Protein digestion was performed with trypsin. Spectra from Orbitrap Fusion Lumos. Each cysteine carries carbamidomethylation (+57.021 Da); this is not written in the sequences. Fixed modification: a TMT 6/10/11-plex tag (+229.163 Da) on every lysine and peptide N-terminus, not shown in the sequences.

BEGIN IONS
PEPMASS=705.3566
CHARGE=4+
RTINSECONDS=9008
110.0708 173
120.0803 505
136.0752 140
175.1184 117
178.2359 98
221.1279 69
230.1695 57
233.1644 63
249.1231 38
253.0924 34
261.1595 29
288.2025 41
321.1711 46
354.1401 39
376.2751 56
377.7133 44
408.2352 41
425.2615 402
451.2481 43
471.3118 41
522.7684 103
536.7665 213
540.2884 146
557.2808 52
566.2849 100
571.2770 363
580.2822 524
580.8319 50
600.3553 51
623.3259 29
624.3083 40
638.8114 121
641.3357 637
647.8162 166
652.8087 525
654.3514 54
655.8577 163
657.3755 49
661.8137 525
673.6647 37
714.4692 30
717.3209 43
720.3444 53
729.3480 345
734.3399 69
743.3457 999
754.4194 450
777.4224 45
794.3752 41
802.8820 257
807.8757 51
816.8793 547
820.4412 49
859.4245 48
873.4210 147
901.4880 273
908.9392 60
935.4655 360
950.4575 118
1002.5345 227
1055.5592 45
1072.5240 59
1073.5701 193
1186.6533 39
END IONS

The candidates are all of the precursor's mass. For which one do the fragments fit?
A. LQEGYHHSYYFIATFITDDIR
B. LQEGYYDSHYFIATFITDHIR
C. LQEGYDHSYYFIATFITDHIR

Choice C, LQEGYDHSYYFIATFITDHIR. The b and y ion matches total 6 for A, 22 for B and 26 for C.

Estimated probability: 99%
Labelled peaks:
110.07 → imm. H
120.08 → imm. F
136.08 → imm. Y
175.12 → y1
221.13 → internal TF-CO
230.17 → cleaved tag
233.16 → internal FI-CO
249.12 → internal TF
253.09 → internal DH
261.16 → internal FI
288.20 → y2
321.17 → y5^2+
354.14 → internal TDH
377.71 → y6^2+
408.24 → y3-NH3
425.26 → y3
451.25 → y7^2+
471.31 → b2
536.77 → b7^2+
540.29 → y4
571.28 → b8-H2O^2+
580.28 → b8^2+
600.36 → b3
623.33 → y5-H2O
624.31 → y5-NH3
641.34 → y5
652.81 → b9-H2O^2+
657.38 → b4
661.81 → b9^2+
734.34 → b10-H2O^2+
743.35 → b10^2+
754.42 → y6
807.88 → b11-H2O^2+
816.88 → b11^2+
820.44 → b5
873.42 → b12^2+
901.49 → y7
908.94 → b13^2+
935.47 → b6
950.46 → b14-H2O^2+
1002.53 → y8
1055.56 → y9-H2O
1072.52 → b7
1073.57 → y9
1186.65 → y10